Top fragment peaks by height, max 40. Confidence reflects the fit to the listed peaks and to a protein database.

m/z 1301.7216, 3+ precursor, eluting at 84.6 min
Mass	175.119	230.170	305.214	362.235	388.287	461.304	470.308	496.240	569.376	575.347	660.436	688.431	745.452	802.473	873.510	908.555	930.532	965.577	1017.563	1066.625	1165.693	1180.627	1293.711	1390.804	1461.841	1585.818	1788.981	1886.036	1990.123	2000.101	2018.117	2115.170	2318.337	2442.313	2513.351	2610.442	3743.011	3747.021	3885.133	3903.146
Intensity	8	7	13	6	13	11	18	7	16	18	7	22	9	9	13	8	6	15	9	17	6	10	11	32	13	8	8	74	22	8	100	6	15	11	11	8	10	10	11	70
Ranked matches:
#1 [+304.2071]-GVNIGGAGSYIYEK[+304.2071]PPTEAPQVTGPIEVPVVR - 0.99
Modified residues: a TMTpro tag on the N-terminus and a TMTpro tag on K14
Elemental formula: C165[13C]14H286N40[15N]4O52
Precursor error: -0.2 ppm
Intensity explained: 91%
Bonds covered: 23 of 31
Measured neutral mass: 3902.143 Da
Order not shown by the fragments: Y12-E13, P16-E18, P20-Q21, P25-E27, P29-V31
Labelled peaks: 175.119 = y1 | 470.308 = y4 | 569.376 = y5 | 908.555 = y8 | 965.577 = y9 | 1066.625 = y10 | 1165.693 = y11 | 1390.804 = y13 | 1461.841 = y14 | 1788.981 = y17 | 1886.036 = y18 | 2318.337 = y19 | 362.235 = b1 | 461.304 = b2 | 575.347 = b3 | 688.431 = b4 | 745.452 = b5 | 802.473 = b6 | 873.510 = b7 | 930.532 = b8 | 1017.563 = b9 | 1180.627 = b10 | 1293.711 = b11 | 1585.818 = b13 | 2018.117 = b14 | 2115.170 = b15 | 2442.313 = b18 | 2513.351 = b19 | 2000.101 = b14-H2O | 660.436 = a4 | 1990.123 = a14 | 3903.146 = precursor | 496.240 = int. PPTEA | 305.214 = tag ion

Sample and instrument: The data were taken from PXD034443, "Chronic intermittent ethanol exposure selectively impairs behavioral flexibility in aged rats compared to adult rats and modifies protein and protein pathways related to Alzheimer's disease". The sample was sourced from Rattus norvegicus. Enzymatic digestion was performed using trypsin. These spectra were measured on Q Exactive HF.